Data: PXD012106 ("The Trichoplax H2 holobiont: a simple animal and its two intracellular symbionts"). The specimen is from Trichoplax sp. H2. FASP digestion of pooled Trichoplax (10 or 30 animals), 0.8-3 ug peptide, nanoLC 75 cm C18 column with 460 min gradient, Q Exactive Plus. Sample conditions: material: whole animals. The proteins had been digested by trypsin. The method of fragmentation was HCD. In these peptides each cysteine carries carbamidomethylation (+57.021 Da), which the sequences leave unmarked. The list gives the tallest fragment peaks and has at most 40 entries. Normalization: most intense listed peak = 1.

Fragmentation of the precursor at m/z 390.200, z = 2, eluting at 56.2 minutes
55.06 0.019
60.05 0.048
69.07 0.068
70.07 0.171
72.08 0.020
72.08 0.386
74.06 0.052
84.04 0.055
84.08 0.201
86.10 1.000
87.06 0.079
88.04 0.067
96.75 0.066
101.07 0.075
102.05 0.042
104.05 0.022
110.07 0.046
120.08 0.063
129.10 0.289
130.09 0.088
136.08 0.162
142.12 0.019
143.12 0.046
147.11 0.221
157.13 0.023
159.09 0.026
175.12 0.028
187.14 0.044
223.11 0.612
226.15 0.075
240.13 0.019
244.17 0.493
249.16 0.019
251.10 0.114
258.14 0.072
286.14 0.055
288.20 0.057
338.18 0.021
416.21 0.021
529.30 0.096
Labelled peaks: a(1) 60.05, immonium P 70.07, immonium K-NH3 84.08, immonium L/I 86.10, immonium D 88.04, y(1)-H2O 129.10, y(1)-NH3 130.09, immonium Y 136.08, y(1) 147.11, a(2) 223.11, y(2)-H2O 226.15, y(2) 244.17, b(2) 251.10, internal LGD 286.14, y(4) 416.21, y(5) 529.30
Suggested sequence: SYLGDPK 0.95
Molecular formula: C35H54N8O12 | Calculated monoisotopic mass: 778.3861 Da | Explained intensity: 73% | Backbone bonds with an ion: 4 of 6 | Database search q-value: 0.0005 | Protein match: Gamma-glutamyltransferase (TRIADDRAFT_59244, B3S594) | Neutral mass: 778.385 Da